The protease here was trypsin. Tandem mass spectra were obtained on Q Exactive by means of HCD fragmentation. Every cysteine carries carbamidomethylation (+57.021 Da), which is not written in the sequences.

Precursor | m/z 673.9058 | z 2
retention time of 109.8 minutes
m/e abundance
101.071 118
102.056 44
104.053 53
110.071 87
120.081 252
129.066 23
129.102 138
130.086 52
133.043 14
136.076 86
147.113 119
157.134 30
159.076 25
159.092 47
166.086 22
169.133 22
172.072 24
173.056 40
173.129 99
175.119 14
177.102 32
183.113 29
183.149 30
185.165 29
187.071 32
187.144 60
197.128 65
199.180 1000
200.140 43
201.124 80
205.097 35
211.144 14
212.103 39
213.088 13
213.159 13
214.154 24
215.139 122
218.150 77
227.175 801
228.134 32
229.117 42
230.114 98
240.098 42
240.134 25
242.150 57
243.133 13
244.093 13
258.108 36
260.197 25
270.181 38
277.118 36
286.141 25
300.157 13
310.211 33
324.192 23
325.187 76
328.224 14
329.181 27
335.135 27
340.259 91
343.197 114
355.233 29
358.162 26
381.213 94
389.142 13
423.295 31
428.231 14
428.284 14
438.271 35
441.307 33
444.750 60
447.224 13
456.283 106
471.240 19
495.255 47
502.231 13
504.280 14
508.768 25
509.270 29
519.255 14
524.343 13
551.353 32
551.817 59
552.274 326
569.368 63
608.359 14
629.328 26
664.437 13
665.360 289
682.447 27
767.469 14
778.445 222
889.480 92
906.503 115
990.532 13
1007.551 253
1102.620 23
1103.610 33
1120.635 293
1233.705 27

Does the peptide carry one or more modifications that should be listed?
The answer is no.

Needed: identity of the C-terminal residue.
Lysine, i.e. K.

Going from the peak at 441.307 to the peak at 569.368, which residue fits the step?
That is a gap of 128.061, so it matches glutamine (Q) (residue mass 128.059).

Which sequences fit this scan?
* IILTQLIGNYAK: confident, 99%

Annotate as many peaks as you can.
147.11 is y1; 218.15 is y2; 381.21 is y3; 495.26 is y4; 552.27 is y5; 665.36 is y6; 778.45 is y7; 906.50 is y8; 1007.55 is y9; 504.28 is y9++; 1120.64 is y10; 227.18 is b2; 340.26 is b3; 441.31 is b4; 569.37 is b5; 682.45 is b6; 129.10 is y1-H2O; 130.09 is y1-NH3; 200.14 is y2-H2O; 201.12 is y2-NH3; 889.48 is y8-NH3; 990.53 is y9-NH3; 1102.62 is y10-H2O; 1103.61 is y10-NH3; 551.82 is y10-H2O++; 608.36 is y11-H2O++; 423.30 is b4-H2O; 551.35 is b5-H2O; 664.44 is b6-H2O; 199.18 is a2; 172.07 is GN internal; 187.14 is LT-CO internal; 197.13 is LT-H2O internal; 212.10 is TQ-H2O internal; 214.15 is QL-CO internal; 215.14 is LT internal; 230.11 is TQ internal; 242.15 is QL internal; 310.21 is ILT-H2O internal; 325.19 is LTQ-H2O internal; 328.22 is ILT internal; 335.14 is GNY internal; 343.20 is LTQ internal; 355.23 is QLI internal; 456.28 is ILTQ internal; 101.07 is imm. Q; 136.08 is imm. Y

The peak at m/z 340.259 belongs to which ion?
m/z: 340.259 | Ion: b3 | Description: the first 3 residues (IIL), charge 1+

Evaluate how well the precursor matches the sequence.
We calculate m/z 673.9057, so the error is +0.1 ppm.